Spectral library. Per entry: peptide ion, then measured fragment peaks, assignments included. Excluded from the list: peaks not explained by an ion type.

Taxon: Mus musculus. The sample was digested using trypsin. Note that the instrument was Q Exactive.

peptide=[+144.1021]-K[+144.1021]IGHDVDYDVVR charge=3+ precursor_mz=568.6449
420.252 / 999 = b5++
651.346 / 391 = y5
175.119 / 383 = y1
110.071 / 373 = immonium H
373.255 / 345 = y3
766.373 / 320 = y6
527.300 / 268 = b7++
980.468 / 266 = y8
865.441 / 240 = y7
145.108 / 211 = whole tag
666.345 / 201 = b9++
362.739 / 179 = b4++
394.124 / 111 = internal DYD
488.283 / 90 = y4
253.093 / 80 = internal HD
257.161 / 80 = y2-NH3
136.076 / 79 = immonium Y
417.305 / 75 = b1
587.414 / 72 = b3
279.097 / 66 = internal DY
493.192 / 65 = internal DVDY
187.108 / 64 = internal DV-CO
209.157 / 63 = b1++
158.092 / 63 = y1-NH3
167.093 / 62 = internal GH-CO
469.786 / 57 = b6++
294.209 / 57 = b3++
274.188 / 55 = y2
215.103 / 50 = internal DV
530.391 / 44 = b2
195.088 / 41 = internal GH
310.114 / 38 = internal GHD
839.499 / 37 = b5
Match confidence: 0.90

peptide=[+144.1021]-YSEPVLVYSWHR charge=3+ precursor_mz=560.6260
524.248 / 999 = b3
748.353 / 651 = y5
145.108 / 620 = whole tag
720.369 / 591 = b5
136.076 / 584 = immonium Y
175.119 / 554 = y1
110.071 / 550 = immonium H
585.289 / 375 = y4
847.423 / 362 = y6
621.301 / 349 = b4
159.092 / 229 = immonium W
308.173 / 185 = b1
960.507 / 179 = y7
833.453 / 159 = b6
158.092 / 132 = y1-NH3
498.257 / 113 = y3
692.377 / 112 = a5
295.151 / 99 = y2-NH3
312.178 / 87 = y2
Match confidence: 0.99

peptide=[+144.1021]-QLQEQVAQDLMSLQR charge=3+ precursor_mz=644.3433
175.119 / 999 = y1
771.414 / 971 = b5
514.311 / 644 = b3
747.417 / 559 = y6
145.109 / 543 = whole tag
862.445 / 504 = y7
386.251 / 466 = b2
990.502 / 426 = y8
634.333 / 411 = y5
1061.540 / 398 = y9
870.479 / 362 = b6
503.294 / 353 = y4
273.167 / 316 = b1
158.092 / 203 = y1-NH3
102.055 / 195 = immonium E
315.130 / 171 = internal AQD
101.071 / 169 = immonium Q
104.053 / 167 = immonium M
303.178 / 164 = y2
Match confidence: 0.99

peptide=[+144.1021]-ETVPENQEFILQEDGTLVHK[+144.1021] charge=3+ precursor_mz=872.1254
291.214 / 999 = y1
474.268 / 908 = b3
428.273 / 783 = y2
145.109 / 613 = whole tag
120.081 / 495 = immonium F
375.201 / 350 = b2
110.071 / 331 = immonium H
341.144 / 303 = internal PEN
1071.506 / 271 = b8
598.248 / 269 = internal PENQE
798.496 / 253 = y6
446.273 / 229 = a3
700.364 / 215 = b5
527.343 / 207 = y3
913.521 / 146 = y7
274.152 / 126 = b1
469.203 / 124 = internal PENQ
640.427 / 117 = y4
942.470 / 113 = b7
246.154 / 102 = a1
101.071 / 98 = immonium Q
1042.566 / 98 = y8
Match confidence: 0.99